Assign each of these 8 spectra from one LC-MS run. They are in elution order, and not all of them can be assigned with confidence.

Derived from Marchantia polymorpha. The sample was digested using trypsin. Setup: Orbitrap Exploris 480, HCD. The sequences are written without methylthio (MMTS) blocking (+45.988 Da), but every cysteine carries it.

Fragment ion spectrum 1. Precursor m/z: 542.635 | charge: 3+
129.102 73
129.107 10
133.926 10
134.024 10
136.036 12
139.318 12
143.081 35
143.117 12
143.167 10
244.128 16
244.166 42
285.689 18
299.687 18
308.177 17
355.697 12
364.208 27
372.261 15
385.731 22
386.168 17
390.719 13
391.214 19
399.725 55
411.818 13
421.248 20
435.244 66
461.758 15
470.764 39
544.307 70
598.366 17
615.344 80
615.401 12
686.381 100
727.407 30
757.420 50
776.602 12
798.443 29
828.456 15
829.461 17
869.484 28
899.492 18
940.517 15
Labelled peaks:
| m/z | ion |
|---|---|
| 244.166 | y2+ |
| 372.261 | y3+ |
| 544.307 | y5+ |
| 615.344 | y6+ |
| 308.177 | y6++ |
| 686.381 | y7+ |
| 757.420 | y8+ |
| 828.456 | y9+ |
| 899.492 | y10+ |
| 598.366 | b5+ |
| 299.687 | b5++ |
| 727.407 | b6+ |
| 364.208 | b6++ |
| 798.443 | b7+ |
| 399.725 | b7++ |
| 869.484 | b8+ |
| 435.244 | b8++ |
| 940.517 | b9+ |
| 470.764 | b9++ |
| 129.102 | y1-H2O+ |
| 355.697 | b6-NH3++ |
| 390.719 | b7-H2O++ |
| 391.214 | b7-NH3++ |
| 461.758 | b9-H2O++ |
| 143.081 | internal AA |
| 244.128 | internal DK |
Sequence: K[Methyl]KQQAEAAAAAGDKPK, uncertain, 60%; KK[Methyl]QQAEAAAAAGDKPK, outside chance, 25%

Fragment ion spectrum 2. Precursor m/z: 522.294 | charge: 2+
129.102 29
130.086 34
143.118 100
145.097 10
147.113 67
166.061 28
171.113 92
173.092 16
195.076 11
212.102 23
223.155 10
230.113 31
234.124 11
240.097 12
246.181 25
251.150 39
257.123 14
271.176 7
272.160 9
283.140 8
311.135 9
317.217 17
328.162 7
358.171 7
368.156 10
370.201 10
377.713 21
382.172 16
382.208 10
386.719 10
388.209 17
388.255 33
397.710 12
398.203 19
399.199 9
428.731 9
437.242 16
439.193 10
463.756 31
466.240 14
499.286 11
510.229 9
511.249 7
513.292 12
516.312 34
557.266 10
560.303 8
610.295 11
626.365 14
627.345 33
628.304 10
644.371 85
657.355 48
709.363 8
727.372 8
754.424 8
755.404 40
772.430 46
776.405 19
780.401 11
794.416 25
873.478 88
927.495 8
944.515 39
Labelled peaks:
| m/z | ion |
|---|---|
| 147.113 | y1+ |
| 246.181 | y2+ |
| 317.217 | y3+ |
| 388.255 | y4+ |
| 516.312 | y5+ |
| 644.371 | y6+ |
| 772.430 | y7+ |
| 386.719 | y7++ |
| 873.478 | y8+ |
| 437.242 | y8++ |
| 944.515 | y9+ |
| 171.113 | b2+ |
| 272.160 | b3+ |
| 727.372 | b7+ |
| 129.102 | y1-H2O+ |
| 130.086 | y1-NH3+ |
| 499.286 | y5-NH3+ |
| 627.345 | y6-NH3+ |
| 755.404 | y7-NH3+ |
| 428.731 | y8-NH3++ |
| 927.495 | y9-NH3+ |
| 463.756 | y9-H2O++ |
| 382.208 | b4-H2O+ |
| 511.249 | b5-NH3+ |
| 709.363 | b7-H2O+ |
| 780.401 | b8-H2O+ |
| 143.118 | a2+ |
| 513.292 | prec-H2O++ |
| 145.097 | internal AT-CO |
| 173.092 | internal AT |
| 212.102 | internal TQ-H2O |
| 230.113 | internal TQ |
| 257.123 | internal QQ |
| 328.162 | internal QQA |
| 358.171 | internal TQQ |
| 399.199 | internal QQAA |
Sequence: VATQQQAAVK, secure, 99%
Calculated mass: 1042.5771 Da; Explained intensity: 71%

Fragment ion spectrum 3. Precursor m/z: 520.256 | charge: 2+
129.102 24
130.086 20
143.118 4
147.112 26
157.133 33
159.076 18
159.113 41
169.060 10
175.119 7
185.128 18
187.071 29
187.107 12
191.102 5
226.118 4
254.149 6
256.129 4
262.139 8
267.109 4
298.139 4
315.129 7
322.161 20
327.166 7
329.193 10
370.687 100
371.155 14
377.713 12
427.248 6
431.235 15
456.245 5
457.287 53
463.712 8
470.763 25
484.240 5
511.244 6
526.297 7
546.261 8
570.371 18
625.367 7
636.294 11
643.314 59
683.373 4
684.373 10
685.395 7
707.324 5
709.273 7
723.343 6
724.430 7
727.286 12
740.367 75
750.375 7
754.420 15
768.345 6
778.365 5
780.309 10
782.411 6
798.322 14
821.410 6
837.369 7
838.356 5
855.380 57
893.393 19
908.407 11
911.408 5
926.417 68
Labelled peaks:
| m/z | ion |
|---|---|
| 147.112 | y1+ |
| 262.139 | y2+ |
| 768.345 | y7+ |
| 855.380 | y8+ |
| 926.417 | y9+ |
| 463.712 | y9++ |
| 185.128 | b2+ |
| 636.294 | b6+ |
| 778.365 | b8+ |
| 893.393 | b9+ |
| 129.102 | y1-H2O+ |
| 130.086 | y1-NH3+ |
| 837.369 | y8-H2O+ |
| 838.356 | y8-NH3+ |
| 908.407 | y9-H2O+ |
| 254.149 | b3-H2O+ |
| 157.133 | a2+ |
| 750.375 | a8+ |
| 511.244 | prec-H2O++ |
Sequence: IASNLDAADK with a sodium ion in place of a proton (+21.982 Da); the site is not settled, probable, 90%

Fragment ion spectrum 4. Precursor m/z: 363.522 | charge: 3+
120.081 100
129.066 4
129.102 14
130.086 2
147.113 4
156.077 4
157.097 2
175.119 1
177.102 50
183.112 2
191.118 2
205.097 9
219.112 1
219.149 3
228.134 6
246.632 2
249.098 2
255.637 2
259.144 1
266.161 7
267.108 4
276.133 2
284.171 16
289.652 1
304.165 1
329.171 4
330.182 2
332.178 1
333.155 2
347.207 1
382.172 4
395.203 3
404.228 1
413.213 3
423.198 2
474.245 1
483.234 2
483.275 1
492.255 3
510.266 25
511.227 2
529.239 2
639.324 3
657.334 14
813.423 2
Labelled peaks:
| m/z | ion |
|---|---|
| 147.113 | y1+ |
| 284.171 | y2+ |
| 413.213 | y3+ |
| 510.266 | y4+ |
| 255.637 | y4++ |
| 657.334 | y5+ |
| 329.171 | y5++ |
| 813.423 | y7+ |
| 205.097 | b2+ |
| 276.133 | b3+ |
| 333.155 | b4+ |
| 129.102 | y1-H2O+ |
| 130.086 | y1-NH3+ |
| 266.161 | y2-H2O+ |
| 395.203 | y3-H2O+ |
| 492.255 | y4-H2O+ |
| 246.632 | y4-H2O++ |
| 639.324 | y5-H2O+ |
| 177.102 | a2+ |
| 129.066 | internal AG |
| 157.097 | internal GV |
| 191.118 | internal FA-CO |
| 219.112 | internal FA |
| 228.134 | internal AGV |
| 249.098 | internal EH-H2O |
| 267.108 | internal EH |
| 304.165 | internal GVF |
| 511.227 | internal FPEH |
| 120.081 | imm F |
Sequence: GFAGVFPEHK, secure, 99%
Calculated mass: 1087.5451 Da; Explained intensity: 91%

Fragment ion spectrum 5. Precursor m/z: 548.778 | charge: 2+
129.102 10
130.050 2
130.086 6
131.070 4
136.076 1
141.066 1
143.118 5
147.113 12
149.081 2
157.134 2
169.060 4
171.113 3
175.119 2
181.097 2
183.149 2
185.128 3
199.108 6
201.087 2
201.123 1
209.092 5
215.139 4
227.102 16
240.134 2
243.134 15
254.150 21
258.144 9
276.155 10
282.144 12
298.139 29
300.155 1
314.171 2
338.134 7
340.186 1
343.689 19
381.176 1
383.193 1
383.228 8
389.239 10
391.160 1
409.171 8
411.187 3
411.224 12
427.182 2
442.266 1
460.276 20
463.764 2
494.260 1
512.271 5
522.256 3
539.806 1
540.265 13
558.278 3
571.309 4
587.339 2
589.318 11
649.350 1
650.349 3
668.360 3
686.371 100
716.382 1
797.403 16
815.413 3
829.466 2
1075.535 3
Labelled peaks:
| m/z | ion |
|---|---|
| 147.113 | y1+ |
| 276.155 | y2+ |
| 389.239 | y3+ |
| 460.276 | y4+ |
| 589.318 | y5+ |
| 686.371 | y6+ |
| 343.689 | y6++ |
| 797.403 | y7+ |
| 300.155 | b3+ |
| 411.187 | b4+ |
| 129.102 | y1-H2O+ |
| 130.086 | y1-NH3+ |
| 258.144 | y2-H2O+ |
| 442.266 | y4-H2O+ |
| 571.309 | y5-H2O+ |
| 668.360 | y6-H2O+ |
| 169.060 | b2-H2O+ |
| 282.144 | b3-H2O+ |
| 383.193 | a4+ |
| 540.265 | prec-NH3++ |
| 143.118 | internal GL-CO |
| 157.134 | internal AL-CO |
| 171.113 | internal GL |
| 181.097 | internal E[Dehydrated]P-CO |
| 185.128 | internal AL |
| 199.108 | internal PE-CO |
| 201.087 | internal EA |
| 209.092 | internal E[Dehydrated]P |
| 215.139 | internal LE-CO |
| 227.102 | internal PE |
| 243.134 | internal LE |
| 298.139 | internal PEA |
| 314.171 | internal EAL |
| 338.134 | internal E[Dehydrated]PE |
| 409.171 | internal E[Dehydrated]PEA |
| 411.224 | internal PEAL |
Sequence: EGLE[Dehydrated]PEALEK, favoured, 70%; E[Dehydrated]GLEPEALEK, outside chance, 20%

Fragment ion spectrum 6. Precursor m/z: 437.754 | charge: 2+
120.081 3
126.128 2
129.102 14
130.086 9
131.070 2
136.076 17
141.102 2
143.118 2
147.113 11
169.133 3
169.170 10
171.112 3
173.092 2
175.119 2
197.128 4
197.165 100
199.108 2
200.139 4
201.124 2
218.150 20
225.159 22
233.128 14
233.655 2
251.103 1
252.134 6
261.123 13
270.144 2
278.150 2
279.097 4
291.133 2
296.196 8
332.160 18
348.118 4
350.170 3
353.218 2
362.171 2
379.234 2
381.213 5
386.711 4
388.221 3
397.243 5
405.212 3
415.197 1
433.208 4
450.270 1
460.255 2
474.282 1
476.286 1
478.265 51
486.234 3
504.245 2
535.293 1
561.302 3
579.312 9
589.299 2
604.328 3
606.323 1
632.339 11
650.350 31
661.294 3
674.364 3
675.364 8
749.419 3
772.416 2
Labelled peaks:
| m/z | ion |
|---|---|
| 147.113 | y1+ |
| 218.150 | y2+ |
| 381.213 | y3+ |
| 478.265 | y4+ |
| 579.312 | y5+ |
| 650.350 | y6+ |
| 749.419 | y7+ |
| 225.159 | b2+ |
| 296.196 | b3+ |
| 397.243 | b4+ |
| 129.102 | y1-H2O+ |
| 130.086 | y1-NH3+ |
| 200.139 | y2-H2O+ |
| 201.124 | y2-NH3+ |
| 460.255 | y4-H2O+ |
| 561.302 | y5-H2O+ |
| 632.339 | y6-H2O+ |
| 379.234 | b4-H2O+ |
| 476.286 | b5-H2O+ |
| 197.165 | a2+ |
| 143.118 | internal VA-CO |
| 171.112 | internal VA |
| 173.092 | internal AT |
| 199.108 | internal TP |
| 233.128 | internal PY-CO |
| 252.134 | internal ATP-H2O |
| 261.123 | internal PY |
| 270.144 | internal ATP |
| 332.160 | internal PYA |
| 362.171 | internal TPY |
| 433.208 | internal ATPY |
| 136.076 | imm Y |
Sequence: [Delta:H(2)C(2)]-VVATPYAK, probable, 90%
Calculated mass: 873.4960 Da; Explained intensity: 82%

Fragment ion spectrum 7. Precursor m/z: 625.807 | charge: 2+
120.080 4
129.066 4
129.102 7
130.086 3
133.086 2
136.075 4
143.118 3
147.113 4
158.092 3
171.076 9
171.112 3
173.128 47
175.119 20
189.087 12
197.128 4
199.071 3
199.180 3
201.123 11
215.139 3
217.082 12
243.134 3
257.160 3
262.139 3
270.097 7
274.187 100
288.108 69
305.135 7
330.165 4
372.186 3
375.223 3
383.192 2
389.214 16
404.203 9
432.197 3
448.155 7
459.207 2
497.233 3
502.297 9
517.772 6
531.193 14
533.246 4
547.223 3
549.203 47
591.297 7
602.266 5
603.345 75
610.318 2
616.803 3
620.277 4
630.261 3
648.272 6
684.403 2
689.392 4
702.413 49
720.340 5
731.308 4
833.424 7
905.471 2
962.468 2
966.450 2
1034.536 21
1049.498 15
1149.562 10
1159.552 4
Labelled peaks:
| m/z | ion |
|---|---|
| 147.113 | y1+ |
| 262.139 | y2+ |
| 375.223 | y3+ |
| 591.297 | y5+ |
| 720.340 | y6+ |
| 833.424 | y7+ |
| 962.468 | y8+ |
| 1049.498 | y9+ |
| 201.123 | b2+ |
| 129.102 | y1-H2O+ |
| 130.086 | y1-NH3+ |
| 173.128 | a2+ |
| 616.803 | prec-NH3++ |
Sequence: SISELESELDK as its M+1 isotope, probable, 90%
Calculated mass: 1248.6085 Da; Explained intensity: 16%

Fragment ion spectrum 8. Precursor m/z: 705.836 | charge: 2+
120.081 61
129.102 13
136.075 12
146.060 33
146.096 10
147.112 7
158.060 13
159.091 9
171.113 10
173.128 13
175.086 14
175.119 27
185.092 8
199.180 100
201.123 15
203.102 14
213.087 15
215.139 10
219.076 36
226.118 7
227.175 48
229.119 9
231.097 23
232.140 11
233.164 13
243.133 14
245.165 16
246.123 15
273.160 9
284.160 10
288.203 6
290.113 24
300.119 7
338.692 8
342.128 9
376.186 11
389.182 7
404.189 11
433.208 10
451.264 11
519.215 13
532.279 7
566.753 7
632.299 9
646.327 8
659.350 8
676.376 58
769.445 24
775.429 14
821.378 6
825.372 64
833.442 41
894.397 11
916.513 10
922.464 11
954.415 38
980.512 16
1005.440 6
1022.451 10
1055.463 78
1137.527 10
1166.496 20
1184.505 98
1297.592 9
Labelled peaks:
| m/z | ion |
|---|---|
| 175.119 | y1+ |
| 232.140 | y2+ |
| 404.189 | y4+ |
| 519.215 | y5+ |
| 632.299 | y6+ |
| 894.397 | y8+ |
| 1022.451 | y9+ |
| 1297.592 | y11+ |
| 566.753 | y10-H2O++ |
| 233.164 | a2+ |
| 120.081 | imm F |
Sequence: IFQQFDLN[Deamidated]GDGR, probable, 90%
Calculated mass: 1409.6575 Da; Explained intensity: 14%